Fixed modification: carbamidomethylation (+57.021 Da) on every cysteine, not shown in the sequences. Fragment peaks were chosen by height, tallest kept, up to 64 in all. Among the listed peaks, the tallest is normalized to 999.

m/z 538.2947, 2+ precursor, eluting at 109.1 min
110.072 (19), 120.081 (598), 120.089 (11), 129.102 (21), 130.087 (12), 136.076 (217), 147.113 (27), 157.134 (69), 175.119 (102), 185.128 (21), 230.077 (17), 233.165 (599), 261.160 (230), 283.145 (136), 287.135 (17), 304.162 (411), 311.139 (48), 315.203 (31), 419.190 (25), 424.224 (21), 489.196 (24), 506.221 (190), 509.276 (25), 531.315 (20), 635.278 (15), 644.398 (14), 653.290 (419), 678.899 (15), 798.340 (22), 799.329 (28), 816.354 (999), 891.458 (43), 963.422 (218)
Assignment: ALSCIAEALK
Assignment confidence: fair, 75%
Competing matches: something unlisted (speculative, 25%)
Labelled peaks: 129.102 y1-H2O+, 130.087 y1-NH3+, 147.113 y1+, 157.134 a2+, 185.128 b2+, 531.315 y5+, 644.398 y6+, 891.458 y8+

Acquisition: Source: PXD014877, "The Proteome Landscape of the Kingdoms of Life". The protein sample was treated with trypsin for digestion. Mass spectrometer Q Exactive, fragmentation HCD.